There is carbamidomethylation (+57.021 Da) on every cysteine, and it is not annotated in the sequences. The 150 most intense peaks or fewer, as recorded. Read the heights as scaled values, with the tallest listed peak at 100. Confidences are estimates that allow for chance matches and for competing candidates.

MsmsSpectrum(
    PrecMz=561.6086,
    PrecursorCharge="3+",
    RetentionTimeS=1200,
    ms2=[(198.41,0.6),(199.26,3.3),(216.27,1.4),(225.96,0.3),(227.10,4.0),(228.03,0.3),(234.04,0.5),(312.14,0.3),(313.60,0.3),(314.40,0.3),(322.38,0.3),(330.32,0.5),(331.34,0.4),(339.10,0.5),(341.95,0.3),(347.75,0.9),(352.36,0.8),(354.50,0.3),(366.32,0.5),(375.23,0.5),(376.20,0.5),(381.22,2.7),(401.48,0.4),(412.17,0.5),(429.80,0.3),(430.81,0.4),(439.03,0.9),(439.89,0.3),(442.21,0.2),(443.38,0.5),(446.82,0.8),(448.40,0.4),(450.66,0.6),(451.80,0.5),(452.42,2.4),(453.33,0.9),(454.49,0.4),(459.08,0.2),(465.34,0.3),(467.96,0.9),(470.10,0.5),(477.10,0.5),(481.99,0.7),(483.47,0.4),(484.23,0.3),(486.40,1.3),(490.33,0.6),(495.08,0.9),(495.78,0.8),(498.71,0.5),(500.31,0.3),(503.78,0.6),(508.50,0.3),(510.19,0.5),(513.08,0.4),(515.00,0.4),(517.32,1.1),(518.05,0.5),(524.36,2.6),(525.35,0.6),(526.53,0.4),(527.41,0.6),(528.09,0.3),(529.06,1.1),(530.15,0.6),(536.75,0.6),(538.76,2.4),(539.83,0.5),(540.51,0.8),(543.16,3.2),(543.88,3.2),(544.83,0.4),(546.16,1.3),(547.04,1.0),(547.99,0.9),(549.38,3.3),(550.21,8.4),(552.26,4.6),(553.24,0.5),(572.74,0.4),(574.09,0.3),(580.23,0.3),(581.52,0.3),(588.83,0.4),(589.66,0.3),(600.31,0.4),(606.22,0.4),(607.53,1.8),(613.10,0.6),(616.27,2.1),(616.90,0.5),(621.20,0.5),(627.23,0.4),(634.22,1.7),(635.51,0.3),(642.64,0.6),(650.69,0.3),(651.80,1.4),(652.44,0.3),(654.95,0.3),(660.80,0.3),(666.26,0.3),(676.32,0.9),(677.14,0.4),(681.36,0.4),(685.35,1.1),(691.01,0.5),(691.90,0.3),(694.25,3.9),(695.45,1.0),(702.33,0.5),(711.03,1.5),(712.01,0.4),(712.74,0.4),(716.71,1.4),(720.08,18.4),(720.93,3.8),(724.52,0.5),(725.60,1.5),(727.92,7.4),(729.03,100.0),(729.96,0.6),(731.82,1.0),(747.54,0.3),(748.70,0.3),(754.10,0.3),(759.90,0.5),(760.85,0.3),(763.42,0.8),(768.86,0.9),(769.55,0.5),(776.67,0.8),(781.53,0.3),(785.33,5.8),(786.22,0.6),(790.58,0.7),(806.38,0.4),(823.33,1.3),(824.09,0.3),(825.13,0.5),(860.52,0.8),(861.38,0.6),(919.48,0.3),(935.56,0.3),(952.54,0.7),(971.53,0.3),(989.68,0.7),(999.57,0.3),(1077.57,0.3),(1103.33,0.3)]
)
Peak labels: 381.22 y3 | 452.42 y4 | 694.25 y6 | 729.03 y12^2 | 785.33 y13^2 | 227.10 b2 | 552.26 b9^2 | 616.27 b10^2 | 720.08 y12-H2O^2 | 543.16 b9-H2O^2 | 199.26 a2 | 453.33 y4+i
Peptide: LISKCEEENQAFSK
Confidence in the match: 99%
Mods: only the fixed ones
Matched intensity: 59%
Bond coverage: 6 of 13
Protein's organism: Trypanosoma brucei

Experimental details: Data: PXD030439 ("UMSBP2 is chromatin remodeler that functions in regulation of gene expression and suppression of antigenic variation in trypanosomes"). Derived from Trypanosoma brucei. Sample details: material: cell lysate; treatment: affinity pull-down with TbUMSBP2 bait; extract: high-salt eluate, SDS-PAGE gel band, tryptic digest. Digestion was done with trypsin. Spectra were recorded on LTQ Orbitrap using CID fragmentation. Fragment m/z values are accurate only to about 0.5.